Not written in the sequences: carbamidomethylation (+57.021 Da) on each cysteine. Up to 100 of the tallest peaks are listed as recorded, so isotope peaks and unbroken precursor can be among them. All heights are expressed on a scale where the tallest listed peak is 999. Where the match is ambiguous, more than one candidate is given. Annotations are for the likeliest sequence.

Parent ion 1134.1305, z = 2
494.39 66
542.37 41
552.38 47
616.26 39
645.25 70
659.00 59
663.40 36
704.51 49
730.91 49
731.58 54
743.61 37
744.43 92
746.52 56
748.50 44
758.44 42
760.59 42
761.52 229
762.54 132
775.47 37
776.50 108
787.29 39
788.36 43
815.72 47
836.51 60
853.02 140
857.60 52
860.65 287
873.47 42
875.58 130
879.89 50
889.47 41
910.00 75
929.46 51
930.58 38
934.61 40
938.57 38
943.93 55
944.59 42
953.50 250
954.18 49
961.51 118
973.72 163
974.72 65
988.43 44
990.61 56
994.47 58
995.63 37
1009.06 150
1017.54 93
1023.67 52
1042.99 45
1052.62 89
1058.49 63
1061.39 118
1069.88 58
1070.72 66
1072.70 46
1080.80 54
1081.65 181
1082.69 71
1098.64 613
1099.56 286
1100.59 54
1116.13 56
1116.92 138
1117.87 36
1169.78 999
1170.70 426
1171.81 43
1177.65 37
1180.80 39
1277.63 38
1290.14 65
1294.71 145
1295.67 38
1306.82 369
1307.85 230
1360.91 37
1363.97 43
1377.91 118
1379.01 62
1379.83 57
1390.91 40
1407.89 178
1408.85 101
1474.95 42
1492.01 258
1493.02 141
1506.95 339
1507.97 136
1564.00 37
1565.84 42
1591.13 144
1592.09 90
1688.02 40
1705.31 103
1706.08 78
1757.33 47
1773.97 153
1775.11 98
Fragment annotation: 494.39 = y4 | 704.51 = y6 +PI | 761.52 = y7 +G | 860.65 = y8 +V | 973.72 = y9 +I | 1072.70 = y10 +V | 1169.78 = y11 +P | 1306.82 = y12 +H | 1377.91 = y13 +A | 1492.01 = y14 +N | 746.52 = y14²⁺ | 1591.13 = y15 +V | 853.02 = y16²⁺ +N | 953.50 = y18²⁺ +SL | 776.50 = b7 | 961.51 = b9 +NA | 1098.64 = b10 +H | 1294.71 = b12 +PV | 1407.89 = b13 +I | 1506.95 = b14 +V | 1564.00 = b15 +G | 1773.97 = b17 +PI | 1061.39 = b20²⁺ +TFV | 743.61 = y7-H2O | 1360.91 = y13-NH3 | 1474.95 = y14-NH3 | 1688.02 = y16-NH3 | 758.44 = b7-H2O | 873.47 = b8-NH3 | 944.59 = b9-NH3 | 1081.65 = b10-NH3 | 1177.65 = b11-H2O | 1390.91 = b13-NH3 | 748.50 = a7 | 762.54 = y7 M+1 | 974.72 = y9 M+1 | 1082.69 = b10-NH3 M+1 | 1099.56 = b10 M+1 | 1170.70 = y11 M+1 | 1295.67 = b12 M+1 | 1307.85 = y12 M+1 | 1379.01 = y13 M+1 | 1408.85 = b13 M+1 | 1493.02 = y14 M+1 | 1507.97 = b14 M+1 | 1592.09 = y15 M+1 | 1775.11 = b17 M+1
Possible identities:
- YAQSLNVNAHPVIVGPITFVK	almost certain, 99%
Mods: none | Theoretical neutral mass: 2266.2474 Da | Explained intensity: 71% | Backbone bonds with an ion: 14 of 20 | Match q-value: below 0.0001 | Source protein: 5-methyltetrahydropteroyltriglutamate--homocysteine methyltransferase (metE, A6QE38) | Position in protein: 143-163 | Residues whose order the peaks leave open: Y1-Q3, S4-L5, P16-I17, T18-V20

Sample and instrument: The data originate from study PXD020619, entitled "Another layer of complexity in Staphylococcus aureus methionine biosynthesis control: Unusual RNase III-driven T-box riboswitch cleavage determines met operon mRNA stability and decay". Source organism: Staphylococcus aureus subsp. aureus str. Newman. Peptides were generated by digestion with trypsin. The method of fragmentation was CID. Fragment tolerance: 0.5 m/z.